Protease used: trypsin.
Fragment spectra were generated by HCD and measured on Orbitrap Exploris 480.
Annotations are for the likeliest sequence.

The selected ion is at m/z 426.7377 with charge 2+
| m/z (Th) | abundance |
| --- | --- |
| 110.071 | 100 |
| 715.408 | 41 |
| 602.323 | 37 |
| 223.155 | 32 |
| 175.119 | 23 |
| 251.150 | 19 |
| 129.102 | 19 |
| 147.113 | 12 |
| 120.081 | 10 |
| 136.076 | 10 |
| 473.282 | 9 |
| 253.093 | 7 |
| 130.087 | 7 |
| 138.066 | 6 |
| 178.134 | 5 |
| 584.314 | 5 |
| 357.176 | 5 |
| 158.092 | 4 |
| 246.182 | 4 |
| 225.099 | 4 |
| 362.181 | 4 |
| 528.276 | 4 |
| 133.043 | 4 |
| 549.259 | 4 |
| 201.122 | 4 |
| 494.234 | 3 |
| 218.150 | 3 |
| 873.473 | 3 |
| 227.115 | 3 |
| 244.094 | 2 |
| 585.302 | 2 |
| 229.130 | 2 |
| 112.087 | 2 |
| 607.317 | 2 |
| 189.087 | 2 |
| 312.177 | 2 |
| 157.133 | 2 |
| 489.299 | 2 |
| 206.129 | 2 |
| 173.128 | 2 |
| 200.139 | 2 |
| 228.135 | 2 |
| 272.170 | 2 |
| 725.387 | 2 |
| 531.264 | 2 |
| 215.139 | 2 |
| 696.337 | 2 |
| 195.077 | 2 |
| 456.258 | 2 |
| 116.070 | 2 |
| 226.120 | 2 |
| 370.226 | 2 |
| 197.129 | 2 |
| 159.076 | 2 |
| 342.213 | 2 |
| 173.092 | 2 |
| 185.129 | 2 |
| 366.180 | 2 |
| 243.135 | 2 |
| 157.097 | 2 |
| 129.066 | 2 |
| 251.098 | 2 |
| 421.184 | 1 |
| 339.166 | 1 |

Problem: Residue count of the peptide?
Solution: 7 residues long.

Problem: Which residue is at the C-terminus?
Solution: Arginine, i.e. R.

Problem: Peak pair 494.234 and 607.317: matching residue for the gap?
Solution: Observed 113.083, residue mass 113.084, matched to leucine or isoleucine (L/I).

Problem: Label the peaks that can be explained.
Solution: 175.12: y1 +R | 473.28: y4 +NLA | 602.32: y5 +E | 715.41: y6 +L | 251.15: b2 +HL | 494.23: b4 +EN | 607.32: b5 +L | 158.09: y1-17 | 229.13: y2-17 | 342.21: y3-17 | 456.26: y4-17 | 584.31: y5-18 | 585.30: y5-17 | 362.18: b3-18 | 223.16: a2 | 157.13: internal LA-28 | 185.13: internal LA | 200.14: internal NL-28 | 215.14: internal LE-28 | 228.14: internal NL | 243.14: internal LE | 244.09: internal EN | 339.17: internal LEN-18 | 357.18: internal LEN | 110.07: H immonium | 112.09: R-17 immonium

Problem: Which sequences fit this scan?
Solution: {"HLENLAR": "99%"}

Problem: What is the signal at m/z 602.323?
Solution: For m/z 602.323, the assignment is y5: the last 5 residues (ENLAR), charge 1+.

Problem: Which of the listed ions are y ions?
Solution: y1, y4, y5 and y6.

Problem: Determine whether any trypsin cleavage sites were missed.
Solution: Count: 0.